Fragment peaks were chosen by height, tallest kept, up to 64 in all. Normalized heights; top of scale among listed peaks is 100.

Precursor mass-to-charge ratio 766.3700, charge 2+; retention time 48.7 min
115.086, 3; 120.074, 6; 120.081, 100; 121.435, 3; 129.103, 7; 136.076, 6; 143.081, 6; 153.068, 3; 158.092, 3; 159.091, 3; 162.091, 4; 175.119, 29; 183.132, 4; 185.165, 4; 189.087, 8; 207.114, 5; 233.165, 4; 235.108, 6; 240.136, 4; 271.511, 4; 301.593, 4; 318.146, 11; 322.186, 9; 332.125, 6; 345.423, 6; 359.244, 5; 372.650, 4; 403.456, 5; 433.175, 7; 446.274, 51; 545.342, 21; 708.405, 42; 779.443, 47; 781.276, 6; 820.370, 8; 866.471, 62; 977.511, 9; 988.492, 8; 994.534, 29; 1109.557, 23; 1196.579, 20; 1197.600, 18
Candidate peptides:
1. STFSDQSAYVSAIR - 99%
Calculated mass: 1530.7314 Da
Precursor error: -3.9 ppm
Share of listed intensity explained: 78%
Bond coverage: 11 of 13
Precursor neutral mass: 1530.725 Da
Residues whose order the peaks leave open: S1-T2, A12-I13
Fragment assignments: 120.081: imm(F), 136.076: imm(Y), 158.092: y1-17, 175.119: y1, 189.087: b2, 207.114: FS-28 internal, 235.108: FS internal, 318.146: b3-18, 359.244: y3, 446.274: y4, 545.342: y5, 708.405: y6, 779.443: y7, 866.471: y8, 977.511: y9-17, 994.534: y9, 1109.557: y10, 1196.579: y11

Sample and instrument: Organism: Homo sapiens. The peptide ions were fragmented by HCD.